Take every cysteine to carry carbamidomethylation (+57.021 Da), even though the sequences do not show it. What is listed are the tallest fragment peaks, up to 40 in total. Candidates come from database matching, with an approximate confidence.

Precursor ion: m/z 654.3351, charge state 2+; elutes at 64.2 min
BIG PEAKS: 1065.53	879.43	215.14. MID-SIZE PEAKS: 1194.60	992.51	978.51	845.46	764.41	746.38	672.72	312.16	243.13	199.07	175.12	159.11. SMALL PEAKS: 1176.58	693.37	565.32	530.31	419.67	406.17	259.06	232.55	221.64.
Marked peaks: {"175.12": "y1", "565.32": "y4", "693.37": "y5", "764.41": "y6", "879.43": "y7", "978.51": "y8", "1065.53": "y9", "1194.60": "y10", "243.13": "b2", "1176.58": "y10-H2O", "312.16": "b3-H2O", "215.14": "a2"}
Call: IESVDAQNYIR
Match probability: 99%
Runners-up: n/a
Modified residues: none
Elemental formula: C56H90N16O20
Calculated monoisotopic mass: 1306.6517 Da
Precursor mass error: +3.0 ppm
Bond coverage: 8 of 10
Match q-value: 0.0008
Taxon: Hypsibius exemplaris
Measured neutral mass: 1306.656 Da
Residues the ladder does not order: N8-I10

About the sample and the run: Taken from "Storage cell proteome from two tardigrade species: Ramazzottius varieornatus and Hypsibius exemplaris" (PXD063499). The study covers Ramazzottius varieornatus and Hypsibius exemplaris. Experimental condition: material: storage cells; treatment: starved 48 h. Digestion enzyme: trypsin. The mass spectrometer used was Orbitrap Exploris 480, with HCD as the fragmentation method.